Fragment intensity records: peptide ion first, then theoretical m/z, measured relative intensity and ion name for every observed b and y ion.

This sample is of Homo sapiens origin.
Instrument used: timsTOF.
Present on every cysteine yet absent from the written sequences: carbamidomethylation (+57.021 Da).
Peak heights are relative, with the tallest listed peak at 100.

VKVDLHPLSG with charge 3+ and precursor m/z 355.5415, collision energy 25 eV
276.155|55 y3
346.708|43 b6^2
373.208|100 y4
419.227|55 y8^2
483.274|19 y9^2
510.267|37 y5
623.351|29 y6
692.409|22 b6
789.462|37 b7
837.446|20 y8

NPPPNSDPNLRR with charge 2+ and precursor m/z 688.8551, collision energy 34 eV
309.156|98 b3
331.220|94 y2
655.400|100 y5
722.310|74 b7
857.459|85 y7
1068.554|38 y9
1165.607|26 y10

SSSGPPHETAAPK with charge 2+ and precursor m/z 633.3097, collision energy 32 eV
487.287|91 y5
513.230|94 b6
616.330|88 y6
650.289|100 b7
753.389|94 y7
850.442|72 y8
880.380|56 b9
947.495|79 y9
1004.516|96 y10
1022.454|65 b11
1091.548|79 y11
1119.506|99 b12

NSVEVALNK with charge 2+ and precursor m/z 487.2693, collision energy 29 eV
261.156|29 y2
301.151|47 b3
374.240|17 y3
430.193|26 b4
445.277|31 y4
529.262|12 b5
544.345|69 y5
673.388|100 y6
772.456|59 y7
859.488|22 y8

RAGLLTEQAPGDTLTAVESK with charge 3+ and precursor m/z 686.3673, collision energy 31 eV
363.187|22 y3
470.764|100 b9^2
511.335|28 b5
533.293|41 y5
559.290|44 y11^2
594.809|44 y12^2
612.383|37 b6
634.341|31 y6
741.425|24 b7
747.425|27 y7
869.484|23 b8
940.521|29 b9
1020.521|30 y10
1117.573|24 y11
1188.611|14 y12
1316.669|14 y13

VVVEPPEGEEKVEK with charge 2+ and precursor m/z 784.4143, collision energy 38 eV
427.255|100 b4
524.308|63 b5
947.468|30 y8
1141.573|93 y10
1270.616|40 y11
1369.685|76 y12

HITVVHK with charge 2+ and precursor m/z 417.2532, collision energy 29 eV
251.150|6 b2
482.309|4 y4
550.335|4 b5
583.356|100 y5
687.394|3 b6
696.440|49 y6

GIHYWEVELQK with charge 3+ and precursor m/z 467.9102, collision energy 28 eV
259.153|28 y4^2
275.171|25 y2
308.172|90 b3
388.255|52 y3
393.682|53 b6^2
443.216|19 b7^2
471.235|100 b4
517.298|68 y4
616.309|26 y9^2
616.366|84 y5
657.314|30 b5
745.409|21 y6
786.357|52 b6
885.425|11 b7
931.488|24 y7
1014.468|17 b8

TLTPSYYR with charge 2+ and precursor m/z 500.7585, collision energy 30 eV
316.187|11 b3
338.182|11 y2
500.271|25 b5
501.246|19 y3
588.278|27 y4
685.330|100 y5
786.378|73 y6
899.462|7 y7

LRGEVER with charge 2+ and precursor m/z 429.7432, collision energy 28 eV
270.192|24 b2
403.230|16 y3
456.257|21 b4
532.273|15 y4
555.325|17 b5
589.294|100 y5
684.367|70 b6
745.395|15 y6

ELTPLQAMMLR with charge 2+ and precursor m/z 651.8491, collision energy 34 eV
243.134|13 b2
288.203|26 y2
344.182|21 b3
419.243|22 y3
550.284|15 y4
621.321|35 y5
749.380|95 y6
753.414|22 b7
862.464|30 y7
959.516|100 y8
1015.495|8 b9
1060.564|33 y9
1173.648|21 y10

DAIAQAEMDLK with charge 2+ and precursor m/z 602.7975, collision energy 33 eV
260.197|58 y2
300.155|44 b3
371.193|67 b4
506.264|59 y4
570.288|41 b6
635.307|27 y5
699.331|25 b7
706.344|100 y6
834.403|26 y7
905.440|88 y8
945.398|19 b9
1018.524|29 y9
1058.482|26 b10

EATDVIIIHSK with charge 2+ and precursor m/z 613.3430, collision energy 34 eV
234.145|11 y2
302.135|23 b3
371.204|57 y3
417.162|18 b4
484.288|23 y4
516.230|9 b5
597.372|75 y5
629.314|11 b6
710.456|100 y6
742.398|22 b7
809.524|17 y7
924.551|35 y8
992.541|23 b9
1025.599|15 y9

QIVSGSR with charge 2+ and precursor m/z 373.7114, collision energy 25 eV
242.150|38 b2
262.151|42 y2
319.172|82 y3
406.204|100 y4
505.273|87 y5
572.304|22 b6
618.357|20 y6